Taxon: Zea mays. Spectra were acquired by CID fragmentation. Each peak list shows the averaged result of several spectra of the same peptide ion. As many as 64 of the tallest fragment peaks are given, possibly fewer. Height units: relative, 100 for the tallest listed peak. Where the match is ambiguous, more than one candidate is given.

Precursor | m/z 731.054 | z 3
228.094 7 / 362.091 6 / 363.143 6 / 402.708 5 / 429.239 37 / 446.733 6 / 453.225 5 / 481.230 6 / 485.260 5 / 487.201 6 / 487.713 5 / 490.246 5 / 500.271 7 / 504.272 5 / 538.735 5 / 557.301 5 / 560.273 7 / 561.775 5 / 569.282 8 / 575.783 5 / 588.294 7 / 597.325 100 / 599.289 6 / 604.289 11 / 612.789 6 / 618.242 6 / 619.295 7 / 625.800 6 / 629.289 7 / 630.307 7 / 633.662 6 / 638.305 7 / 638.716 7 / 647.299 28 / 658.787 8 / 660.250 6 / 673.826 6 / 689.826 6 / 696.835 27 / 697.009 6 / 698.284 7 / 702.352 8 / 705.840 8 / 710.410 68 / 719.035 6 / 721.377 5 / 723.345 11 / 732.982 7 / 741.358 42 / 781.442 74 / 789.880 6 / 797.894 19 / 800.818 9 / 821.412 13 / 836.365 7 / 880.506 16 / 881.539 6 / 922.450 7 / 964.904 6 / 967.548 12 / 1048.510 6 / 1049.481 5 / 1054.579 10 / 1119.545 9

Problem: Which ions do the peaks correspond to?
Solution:
b8-NH3++: 402.708
y4: 429.239
b9-NH3++: 453.225
b10-H2O++: 481.230
b10++: 490.246
y5: 500.271
b12-H2O++: 560.273
b12++: 569.282
y6: 597.325
b6-NH3: 604.289
b13++: 612.789
b14-H2O++: 647.299
b15-H2O++: 696.835
b7-H2O: 702.352
b15++: 705.840
y7: 710.410
b16++: 741.358
y8: 781.442
b17++: 797.894
b8: 821.412
y9: 880.506
b9: 922.450
y10: 967.548
b11-H2O: 1048.510
b11-NH3: 1049.481
y11: 1054.579
b12-H2O: 1119.545

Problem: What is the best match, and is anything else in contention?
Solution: QHVGAQVTTGSASSVALPAPGQK, confident

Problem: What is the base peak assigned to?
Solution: The signal at m/z 597.325 corresponds to y6, namely the last 6 residues (PAPGQK), charge 1+.

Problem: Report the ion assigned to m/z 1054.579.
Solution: m/z 1054.579 = y11; the last 11 residues (SSVALPAPGQK), charge 1+.

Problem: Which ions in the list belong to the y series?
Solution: y4, y5, y6, y7, y8, y9, y10 and y11.